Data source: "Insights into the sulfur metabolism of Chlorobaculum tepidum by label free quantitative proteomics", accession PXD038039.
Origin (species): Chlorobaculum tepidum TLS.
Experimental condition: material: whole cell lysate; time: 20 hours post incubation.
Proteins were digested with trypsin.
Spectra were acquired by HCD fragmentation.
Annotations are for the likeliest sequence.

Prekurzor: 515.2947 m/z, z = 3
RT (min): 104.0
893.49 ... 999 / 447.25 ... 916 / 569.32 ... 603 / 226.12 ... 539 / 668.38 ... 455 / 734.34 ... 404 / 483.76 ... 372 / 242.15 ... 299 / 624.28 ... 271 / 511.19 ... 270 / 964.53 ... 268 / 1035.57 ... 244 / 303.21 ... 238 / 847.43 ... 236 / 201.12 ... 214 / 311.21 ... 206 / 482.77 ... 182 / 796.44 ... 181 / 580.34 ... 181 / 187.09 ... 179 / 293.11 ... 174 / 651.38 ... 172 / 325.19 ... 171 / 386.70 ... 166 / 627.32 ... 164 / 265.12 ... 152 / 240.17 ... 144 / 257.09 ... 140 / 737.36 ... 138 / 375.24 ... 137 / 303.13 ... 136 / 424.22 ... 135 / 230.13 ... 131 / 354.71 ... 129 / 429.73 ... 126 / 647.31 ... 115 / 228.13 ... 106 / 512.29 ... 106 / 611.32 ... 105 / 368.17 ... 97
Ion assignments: 375.24: y3 +SLR | 512.29: y4 +H | 569.32: y5 +G | 668.38: y6 +V | 796.44: y7 +Q | 893.49: y8 +P | 447.25: y8²⁺ | 964.53: y9 +A | 482.77: y9²⁺ | 1035.57: y10 +A | 226.12: b3 +APG | 580.34: b7 | 651.38: b8 +A | 201.12: internal SL | 228.13: internal QV | 242.15: internal GLA | 325.19: internal PQV
Best candidate: APGIGLAAPQVGHSLR
Match confidence: 99%
Lower-ranked matches: none found
Formula: C68H114N22O19; Calculated mass: 1542.8631 Da; Explained intensity: 58%; Backbone bonds with an ion: 9 of 15; Species: Chlorobaculum tepidum; Precursor neutral mass: 1542.862 Da; Stretches of unproven order: A1-G3, I4-L6, S14-R16